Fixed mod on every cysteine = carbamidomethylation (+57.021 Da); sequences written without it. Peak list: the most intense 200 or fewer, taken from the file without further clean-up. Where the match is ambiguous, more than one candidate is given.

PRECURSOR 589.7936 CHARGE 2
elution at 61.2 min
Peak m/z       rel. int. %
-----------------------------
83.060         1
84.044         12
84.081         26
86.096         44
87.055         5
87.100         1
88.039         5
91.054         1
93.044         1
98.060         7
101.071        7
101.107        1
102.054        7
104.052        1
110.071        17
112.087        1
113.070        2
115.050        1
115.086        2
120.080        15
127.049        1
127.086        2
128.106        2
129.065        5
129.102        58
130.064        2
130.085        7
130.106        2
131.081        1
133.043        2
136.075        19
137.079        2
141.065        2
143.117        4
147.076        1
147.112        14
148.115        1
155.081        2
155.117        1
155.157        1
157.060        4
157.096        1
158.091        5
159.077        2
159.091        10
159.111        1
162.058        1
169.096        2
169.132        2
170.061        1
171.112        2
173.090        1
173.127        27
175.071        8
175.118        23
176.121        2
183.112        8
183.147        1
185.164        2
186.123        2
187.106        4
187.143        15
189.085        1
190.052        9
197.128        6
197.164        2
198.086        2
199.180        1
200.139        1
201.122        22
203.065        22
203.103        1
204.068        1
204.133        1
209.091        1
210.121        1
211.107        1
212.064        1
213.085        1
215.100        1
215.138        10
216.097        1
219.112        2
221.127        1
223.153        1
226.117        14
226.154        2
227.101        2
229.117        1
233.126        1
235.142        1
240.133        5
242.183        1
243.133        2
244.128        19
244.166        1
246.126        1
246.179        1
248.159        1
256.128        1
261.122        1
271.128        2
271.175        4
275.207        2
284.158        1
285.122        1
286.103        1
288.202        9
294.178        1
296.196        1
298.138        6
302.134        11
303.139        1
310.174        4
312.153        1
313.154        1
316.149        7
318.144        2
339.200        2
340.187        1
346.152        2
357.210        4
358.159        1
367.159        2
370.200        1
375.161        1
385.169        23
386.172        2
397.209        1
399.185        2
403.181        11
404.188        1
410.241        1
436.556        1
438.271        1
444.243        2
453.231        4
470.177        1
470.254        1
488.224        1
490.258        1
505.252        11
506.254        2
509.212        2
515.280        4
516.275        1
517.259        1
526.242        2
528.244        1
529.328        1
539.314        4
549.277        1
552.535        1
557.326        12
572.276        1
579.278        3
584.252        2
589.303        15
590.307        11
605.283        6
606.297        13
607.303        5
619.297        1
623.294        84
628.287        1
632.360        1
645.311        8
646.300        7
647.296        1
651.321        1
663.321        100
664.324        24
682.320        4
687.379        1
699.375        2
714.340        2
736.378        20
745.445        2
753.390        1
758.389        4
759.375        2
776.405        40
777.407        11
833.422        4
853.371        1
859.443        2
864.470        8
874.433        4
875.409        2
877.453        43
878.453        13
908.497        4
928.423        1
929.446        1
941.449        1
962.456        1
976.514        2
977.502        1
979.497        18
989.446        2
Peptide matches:
1) SDVTLGTGCLR 0.99
Formula: C47H83N15O18S
Calculated mass: 1177.5761 Da
Matched intensity: 40%
Backbone bonds with an ion: 8 of 10
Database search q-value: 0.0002
Taxon: Mytilus edulis
Stretches of unproven order: S1-D2, G8-C9
Annotation:
y1: 175.118
y2: 288.202
y4: 505.252
y5: 606.297
y6: 663.321
y7: 776.405
y8: 877.453
y9: 976.514
b2: 203.065
b3: 302.134
b4: 403.181
y1-NH3: 158.091
y2-NH3: 271.175
y4-NH3: 488.224
y6-H2O: 645.311
y6-NH3: 646.300
y7-H2O: 758.389
y7-NH3: 759.375
y8-H2O: 859.443
b4-H2O: 385.169
a2: 175.071
int GTG-H2O: 198.086
int GTG: 216.097
int DVT-H2O: 298.138
int DVT: 316.149
imm. L/I: 86.096
imm. D: 88.039
imm. R-NH3: 112.087
imm. C(cam): 133.043
imm. L/I 13C: 87.100
y1 13C: 176.121
b2 13C: 204.068
b3 13C: 303.139
b4-H2O 13C: 386.172
y4 13C: 506.254
y5 13C: 607.303
y6 13C: 664.324
y7 13C: 777.407
y8 13C: 878.453

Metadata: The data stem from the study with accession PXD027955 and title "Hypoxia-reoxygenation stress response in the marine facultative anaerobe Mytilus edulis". The sample analysed here came from Mytilus edulis. Experimental condition: material: digestive gland mitochondria; extract: phosphoprotein enrichment; treatment: hypoxia-reoxygenation (10 min anoxia, 15 min reoxygenation). The proteins had been digested by trypsin. The mass spectrometer was Q Exactive.